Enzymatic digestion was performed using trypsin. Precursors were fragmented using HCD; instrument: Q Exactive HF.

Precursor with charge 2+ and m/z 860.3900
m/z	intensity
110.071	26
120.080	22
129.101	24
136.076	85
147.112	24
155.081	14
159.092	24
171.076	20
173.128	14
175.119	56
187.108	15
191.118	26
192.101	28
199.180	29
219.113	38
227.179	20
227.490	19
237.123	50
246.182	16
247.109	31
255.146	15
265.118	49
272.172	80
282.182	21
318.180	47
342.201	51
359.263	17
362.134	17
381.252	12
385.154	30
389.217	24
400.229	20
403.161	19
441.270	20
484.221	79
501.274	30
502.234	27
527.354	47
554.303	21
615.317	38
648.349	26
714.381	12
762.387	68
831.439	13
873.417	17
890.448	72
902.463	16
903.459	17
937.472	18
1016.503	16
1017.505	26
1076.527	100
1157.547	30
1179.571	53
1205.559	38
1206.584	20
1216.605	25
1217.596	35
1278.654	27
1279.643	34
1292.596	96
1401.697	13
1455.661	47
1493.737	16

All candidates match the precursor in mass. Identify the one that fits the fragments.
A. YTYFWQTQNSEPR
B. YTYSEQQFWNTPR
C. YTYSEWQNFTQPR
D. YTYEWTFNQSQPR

It is C, YTYSEWQNFTQPR.

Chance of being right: 99%
Peak identities: 1076.527 is y8, 1292.596 is y10, 136.076 is Y immonium, 272.172 is y2, 890.448 is y7, 762.387 is y6, 175.119 is y1, 237.123 is a2, 265.118 is b2, 1455.661 is y11, 1205.559 is y9, 247.109 is b2-18, 501.274 is y4, 648.349 is y5, 159.092 is W immonium, 120.080 is F immonium, 400.229 is y3, 403.161 is int. SEW, 873.417 is y7-17, 255.146 is y2-17